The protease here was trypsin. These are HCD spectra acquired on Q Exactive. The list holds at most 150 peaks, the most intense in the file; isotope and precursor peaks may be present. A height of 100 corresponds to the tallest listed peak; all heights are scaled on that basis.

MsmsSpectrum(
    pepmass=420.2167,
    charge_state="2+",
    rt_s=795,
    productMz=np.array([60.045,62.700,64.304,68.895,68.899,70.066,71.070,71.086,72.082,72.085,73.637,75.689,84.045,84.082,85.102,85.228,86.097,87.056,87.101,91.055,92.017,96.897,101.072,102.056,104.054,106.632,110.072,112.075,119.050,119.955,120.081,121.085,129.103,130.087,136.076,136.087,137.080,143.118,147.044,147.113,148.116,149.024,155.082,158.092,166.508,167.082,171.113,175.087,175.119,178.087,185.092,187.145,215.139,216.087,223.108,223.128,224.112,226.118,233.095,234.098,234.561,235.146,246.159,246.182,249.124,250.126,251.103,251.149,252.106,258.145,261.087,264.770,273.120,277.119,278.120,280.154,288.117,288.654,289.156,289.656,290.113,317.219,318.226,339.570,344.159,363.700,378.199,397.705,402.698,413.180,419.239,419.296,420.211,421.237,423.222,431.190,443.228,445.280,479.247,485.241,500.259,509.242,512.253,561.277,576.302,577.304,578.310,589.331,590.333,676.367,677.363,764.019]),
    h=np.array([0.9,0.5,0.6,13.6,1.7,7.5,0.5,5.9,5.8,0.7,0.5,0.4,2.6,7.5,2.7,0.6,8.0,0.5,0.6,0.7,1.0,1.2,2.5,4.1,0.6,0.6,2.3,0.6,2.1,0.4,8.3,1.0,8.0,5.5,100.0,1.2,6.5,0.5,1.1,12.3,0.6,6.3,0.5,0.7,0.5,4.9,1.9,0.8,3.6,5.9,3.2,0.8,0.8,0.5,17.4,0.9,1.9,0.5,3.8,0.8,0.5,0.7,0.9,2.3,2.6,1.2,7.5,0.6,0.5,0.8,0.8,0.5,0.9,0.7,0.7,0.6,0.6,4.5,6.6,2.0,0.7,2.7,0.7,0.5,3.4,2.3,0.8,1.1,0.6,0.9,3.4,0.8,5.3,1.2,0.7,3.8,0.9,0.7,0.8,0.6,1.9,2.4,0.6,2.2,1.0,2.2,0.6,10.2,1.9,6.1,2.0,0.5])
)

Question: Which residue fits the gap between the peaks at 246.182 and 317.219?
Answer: The gap equals 71.037 and corresponds to alanine (A), which has a residue mass of 71.037.

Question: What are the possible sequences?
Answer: YSGSQAVK
Confidence: secure
Also possible: none

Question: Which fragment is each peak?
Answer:
m/z 147.113: y1+
m/z 246.182: y2+
m/z 317.219: y3+
m/z 445.280: y4+
m/z 589.331: y6+
m/z 676.367: y7+
m/z 251.103: b2+
m/z 129.103: y1-H2O+
m/z 130.087: y1-NH3+
m/z 258.145: y5-NH3++
m/z 233.095: b2-H2O+
m/z 290.113: b3-H2O+
m/z 223.108: a2+
m/z 143.118: internal AV-CO
m/z 171.113: internal AV
m/z 273.120: internal GSQ
m/z 344.159: internal GSQA
m/z 60.045: imm. S
m/z 72.082: imm. V
m/z 84.045: imm. Q-NH3
m/z 84.082: imm. K-NH3
m/z 101.072: imm. Q
m/z 136.076: imm. Y
m/z 137.080: imm. Y isotope
m/z 148.116: y1+ isotope
m/z 224.112: a2+ isotope
m/z 234.098: b2-H2O+ isotope
m/z 252.106: b2+ isotope
m/z 318.226: y3+ isotope
m/z 590.333: y6+ isotope

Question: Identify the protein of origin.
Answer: Carbamoyl-phosphate synthase [ammonia], mitochondrial (Cps1, Q8C196), residues 443 to 450.

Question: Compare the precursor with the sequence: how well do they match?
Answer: Taking 420.2165 as the calculated m/z, the error equals +0.4 ppm.